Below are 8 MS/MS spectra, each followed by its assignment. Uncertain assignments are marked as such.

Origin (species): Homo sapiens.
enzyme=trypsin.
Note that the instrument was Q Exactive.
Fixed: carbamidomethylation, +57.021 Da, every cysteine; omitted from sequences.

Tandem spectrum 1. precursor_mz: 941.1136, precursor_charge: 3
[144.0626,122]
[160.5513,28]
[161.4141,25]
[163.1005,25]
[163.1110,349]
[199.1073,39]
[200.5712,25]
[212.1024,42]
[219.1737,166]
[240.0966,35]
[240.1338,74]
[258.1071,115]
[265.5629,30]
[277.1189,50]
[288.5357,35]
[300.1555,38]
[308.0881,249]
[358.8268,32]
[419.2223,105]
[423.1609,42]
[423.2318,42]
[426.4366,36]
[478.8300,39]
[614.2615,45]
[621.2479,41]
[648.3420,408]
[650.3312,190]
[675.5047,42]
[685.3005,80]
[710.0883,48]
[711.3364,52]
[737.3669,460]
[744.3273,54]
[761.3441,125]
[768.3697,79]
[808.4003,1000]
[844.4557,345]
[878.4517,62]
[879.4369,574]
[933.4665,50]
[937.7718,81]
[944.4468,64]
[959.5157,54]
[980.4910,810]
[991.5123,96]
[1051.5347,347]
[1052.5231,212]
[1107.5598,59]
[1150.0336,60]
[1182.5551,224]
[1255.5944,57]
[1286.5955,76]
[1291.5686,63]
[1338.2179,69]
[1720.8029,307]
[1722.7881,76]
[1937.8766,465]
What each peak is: none
Top hit: not identified

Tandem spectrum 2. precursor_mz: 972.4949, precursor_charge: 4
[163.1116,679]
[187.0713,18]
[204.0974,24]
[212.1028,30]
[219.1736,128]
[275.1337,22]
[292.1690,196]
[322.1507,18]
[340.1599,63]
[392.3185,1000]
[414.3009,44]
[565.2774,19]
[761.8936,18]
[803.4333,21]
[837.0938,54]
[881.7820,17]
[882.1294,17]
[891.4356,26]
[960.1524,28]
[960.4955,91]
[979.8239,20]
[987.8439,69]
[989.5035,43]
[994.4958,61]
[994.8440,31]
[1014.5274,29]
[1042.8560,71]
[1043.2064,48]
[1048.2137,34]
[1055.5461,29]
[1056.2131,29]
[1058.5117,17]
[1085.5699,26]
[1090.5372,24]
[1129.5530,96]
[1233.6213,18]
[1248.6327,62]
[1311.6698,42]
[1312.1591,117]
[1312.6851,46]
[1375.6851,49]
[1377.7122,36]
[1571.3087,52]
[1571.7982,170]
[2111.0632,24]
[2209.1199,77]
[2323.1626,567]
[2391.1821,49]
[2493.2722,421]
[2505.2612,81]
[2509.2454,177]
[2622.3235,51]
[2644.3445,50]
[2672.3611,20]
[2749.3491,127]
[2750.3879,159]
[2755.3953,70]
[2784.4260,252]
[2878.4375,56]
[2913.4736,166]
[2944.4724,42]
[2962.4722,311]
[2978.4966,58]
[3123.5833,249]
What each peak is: none
Top hit: unknown

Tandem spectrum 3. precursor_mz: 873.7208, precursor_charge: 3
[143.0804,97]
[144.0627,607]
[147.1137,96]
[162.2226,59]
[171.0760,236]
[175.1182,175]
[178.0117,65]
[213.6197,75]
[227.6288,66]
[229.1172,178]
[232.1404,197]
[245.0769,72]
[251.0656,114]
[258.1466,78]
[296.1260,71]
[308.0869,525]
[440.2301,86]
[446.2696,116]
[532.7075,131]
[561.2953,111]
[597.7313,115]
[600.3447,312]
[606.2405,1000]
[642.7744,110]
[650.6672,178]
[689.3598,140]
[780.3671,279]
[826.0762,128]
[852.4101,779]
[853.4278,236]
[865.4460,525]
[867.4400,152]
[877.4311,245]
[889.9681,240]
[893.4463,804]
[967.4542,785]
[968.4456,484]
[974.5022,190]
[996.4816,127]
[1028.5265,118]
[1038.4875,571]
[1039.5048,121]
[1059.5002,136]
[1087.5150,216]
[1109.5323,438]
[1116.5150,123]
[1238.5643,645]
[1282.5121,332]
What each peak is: 143.0804 = internal AA | 175.1182 = y1 | 229.1172 = internal VE | 232.1404 = y2 | 446.2696 = y4 | 532.7075 = b8 2+ | 561.2953 = y5 | 597.7313 = b9-NH3 2+ | 606.2405 = b9 2+ | 689.3598 = y6 | 852.4101 = y7 | 967.4542 = y8 | 1038.4875 = y9 | 1109.5323 = y10 | 1238.5643 = y11 | 1282.5121 = b10
Top hit: QMREM[+15.9949]EENFAVEAAN[+0.9840]YQDTIGR (confidence 55%); alternatively QM[+15.9949]REMEENFAVEAAN[+0.9840]YQDTIGR (confidence 45%)
The fragments leave the site open.
Source protein: Vimentin (VIM, P08670)
Species: Homo sapiens

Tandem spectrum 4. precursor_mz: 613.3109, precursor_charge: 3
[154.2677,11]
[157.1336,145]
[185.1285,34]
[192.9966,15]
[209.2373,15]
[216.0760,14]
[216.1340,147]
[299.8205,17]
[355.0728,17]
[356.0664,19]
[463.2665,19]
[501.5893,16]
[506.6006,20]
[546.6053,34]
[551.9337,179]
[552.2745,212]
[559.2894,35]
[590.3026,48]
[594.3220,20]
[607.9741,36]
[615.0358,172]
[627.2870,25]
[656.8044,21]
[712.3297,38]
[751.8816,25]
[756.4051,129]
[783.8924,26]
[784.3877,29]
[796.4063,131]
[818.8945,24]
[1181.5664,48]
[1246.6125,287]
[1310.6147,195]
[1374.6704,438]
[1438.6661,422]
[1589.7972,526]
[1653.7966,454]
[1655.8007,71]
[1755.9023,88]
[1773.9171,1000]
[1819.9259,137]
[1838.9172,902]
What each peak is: 157.1336 = a2 | 185.1285 = b2 | 551.9337 = y15 3+ | 783.8924 = y14 2+ | 784.3877 = y14 2+ M+1 | 818.8945 = y15-NH3 2+ | 1589.7972 = y15-CH4SO | 1653.7966 = y15
Top hit: ALSK[+14.0157]QE[+14.0157]M[+15.9949]ASASSSQRGR (confidence 20%); alternatively ALSKQE[+14.0157]M[+15.9949]ASASSSQR[+14.0157]GR (confidence 10%); alternatively ALSK[+14.0157]QEM[+15.9949]ASASSSQR[+14.0157]GR (confidence 5%)
The fragments leave the site open.

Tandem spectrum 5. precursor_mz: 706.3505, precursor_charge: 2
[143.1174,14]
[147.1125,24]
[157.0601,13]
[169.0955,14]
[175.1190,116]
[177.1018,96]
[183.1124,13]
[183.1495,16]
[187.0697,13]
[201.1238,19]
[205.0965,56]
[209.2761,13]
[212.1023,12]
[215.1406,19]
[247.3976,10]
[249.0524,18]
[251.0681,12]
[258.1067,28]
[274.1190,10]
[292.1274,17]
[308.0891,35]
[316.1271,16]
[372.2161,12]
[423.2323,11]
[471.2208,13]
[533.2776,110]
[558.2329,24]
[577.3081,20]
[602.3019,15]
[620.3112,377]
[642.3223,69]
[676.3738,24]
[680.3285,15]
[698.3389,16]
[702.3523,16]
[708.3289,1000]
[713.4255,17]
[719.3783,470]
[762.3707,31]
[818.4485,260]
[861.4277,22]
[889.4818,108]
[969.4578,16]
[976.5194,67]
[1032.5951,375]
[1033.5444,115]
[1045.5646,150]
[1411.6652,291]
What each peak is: 175.1190 = y1 | 177.1018 = a2 | 205.0965 = b2 | 274.1190 = b3-H2O | 292.1274 = b3 | 533.2776 = y5 | 602.3019 = y6-H2O | 620.3112 = y6 | 702.3523 = y7-NH3 | 719.3783 = y7 | 818.4485 = y8 | 889.4818 = y9 | 976.5194 = y10 | 1033.5444 = y11
Top hit: GFSSGSAVVSGGSR[+0.9840]R (confidence 90%)
Theoretical neutral mass: 1410.6852 Da
Precursor error: +0.9 ppm
Source protein: Keratin, type II cytoskeletal 2 epidermal (KRT2, P35908)
Species: Homo sapiens

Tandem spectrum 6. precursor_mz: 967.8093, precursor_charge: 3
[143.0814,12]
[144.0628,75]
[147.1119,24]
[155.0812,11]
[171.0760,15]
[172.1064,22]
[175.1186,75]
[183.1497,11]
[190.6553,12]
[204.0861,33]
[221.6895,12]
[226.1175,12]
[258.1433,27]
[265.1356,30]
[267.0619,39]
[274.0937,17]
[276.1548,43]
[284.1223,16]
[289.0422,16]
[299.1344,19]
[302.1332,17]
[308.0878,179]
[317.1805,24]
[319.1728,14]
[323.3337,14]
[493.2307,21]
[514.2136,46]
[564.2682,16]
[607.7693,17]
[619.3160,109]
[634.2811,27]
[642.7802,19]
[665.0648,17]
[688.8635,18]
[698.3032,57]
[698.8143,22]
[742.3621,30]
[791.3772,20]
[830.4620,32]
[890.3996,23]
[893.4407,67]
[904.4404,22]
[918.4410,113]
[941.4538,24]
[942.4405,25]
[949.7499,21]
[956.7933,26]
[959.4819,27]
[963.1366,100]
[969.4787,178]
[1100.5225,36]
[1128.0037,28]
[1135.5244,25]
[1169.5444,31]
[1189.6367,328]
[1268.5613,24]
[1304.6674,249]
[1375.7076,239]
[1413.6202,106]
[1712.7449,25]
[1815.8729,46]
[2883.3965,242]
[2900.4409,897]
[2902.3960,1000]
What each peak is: 147.1119 = y1 | 172.1064 = a2 | 258.1433 = y2-H2O | 276.1548 = y2 | 634.2811 = b11-NH3 2+ | 698.3032 = b12-H2O 2+ | 698.8143 = b12-NH3 2+ | 830.4620 = y8 | 893.4407 = y18-H2O 2+ | 1100.5225 = b21 2+ | 1169.5444 = b10 | 1189.6367 = y12 | 1304.6674 = y13 | 1375.7076 = y14 | 1413.6202 = b12 | 1712.7449 = b15
Top hit: QAQQERDELADEIAN[+0.9840]SSGKGALALEEK (confidence 90%)
Theoretical neutral mass: 2900.3999 Da
Precursor error: +2.1 ppm
Source protein: Myosin-9 (MYH9, P35579)
Species: Homo sapiens

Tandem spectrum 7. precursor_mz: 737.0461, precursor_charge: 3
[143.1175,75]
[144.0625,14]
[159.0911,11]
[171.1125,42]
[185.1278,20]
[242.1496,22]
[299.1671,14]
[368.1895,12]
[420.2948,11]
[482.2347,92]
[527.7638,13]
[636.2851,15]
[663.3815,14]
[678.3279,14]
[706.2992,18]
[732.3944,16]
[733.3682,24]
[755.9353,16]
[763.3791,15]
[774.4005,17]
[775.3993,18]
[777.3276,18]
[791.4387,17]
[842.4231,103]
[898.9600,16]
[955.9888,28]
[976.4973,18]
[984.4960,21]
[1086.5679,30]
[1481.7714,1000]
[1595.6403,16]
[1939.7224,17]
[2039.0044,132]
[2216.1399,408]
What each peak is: 143.1175 = a2 | 171.1125 = b2 | 242.1496 = b3 | 299.1671 = b4 | 482.2347 = y4 | 732.3944 = y13-H2O 2+ | 842.4231 = y15 2+ | 898.9600 = y16 2+ | 955.9888 = y17 2+ | 984.4960 = y18 2+ | 1086.5679 = y9 | 1481.7714 = y13 | 2039.0044 = y19
Top hit: AVAGNISDPGLQK[+14.0157]SFLDSGYR (confidence 30%); alternatively AVAGNISDPGLQKSFLD[+14.0157]SGYR (confidence 10%)
The fragments leave the site open.

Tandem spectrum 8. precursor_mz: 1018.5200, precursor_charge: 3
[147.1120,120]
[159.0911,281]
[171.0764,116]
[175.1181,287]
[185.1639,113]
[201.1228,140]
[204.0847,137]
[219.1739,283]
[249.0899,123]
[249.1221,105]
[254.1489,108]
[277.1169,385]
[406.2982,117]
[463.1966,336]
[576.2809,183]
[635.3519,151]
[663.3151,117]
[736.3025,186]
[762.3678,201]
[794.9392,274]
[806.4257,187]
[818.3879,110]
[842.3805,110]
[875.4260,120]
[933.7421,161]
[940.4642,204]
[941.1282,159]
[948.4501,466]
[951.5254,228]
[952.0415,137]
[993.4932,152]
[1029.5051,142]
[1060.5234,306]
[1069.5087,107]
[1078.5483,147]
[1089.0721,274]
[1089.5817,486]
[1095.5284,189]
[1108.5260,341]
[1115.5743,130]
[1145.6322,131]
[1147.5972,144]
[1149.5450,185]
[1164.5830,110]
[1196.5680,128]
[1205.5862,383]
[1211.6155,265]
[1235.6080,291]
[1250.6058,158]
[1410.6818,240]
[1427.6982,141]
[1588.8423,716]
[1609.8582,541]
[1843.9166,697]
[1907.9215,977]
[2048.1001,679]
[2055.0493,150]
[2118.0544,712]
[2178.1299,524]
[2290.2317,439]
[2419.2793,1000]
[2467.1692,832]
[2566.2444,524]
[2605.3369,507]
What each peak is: 147.1120 = y1 | 201.1228 = b2 | 794.9392 = y14 2+ | 1089.0721 = y19 2+ | 1089.5817 = y19 2+ M+1 | 1145.6322 = y20 2+ | 1588.8423 = y14 | 2048.1001 = y18 | 2290.2317 = y20 | 2419.2793 = y21 | 2605.3369 = y23
Top hit: VTTM[+15.9949]DAELEFAIQPNTTGK[+14.0157]QLFDQVVK (confidence 25%); alternatively VTTM[+15.9949]DAELEFAIQPNTTGKQLFD[+14.0157]QVVK (confidence 10%)
The fragments leave the site open.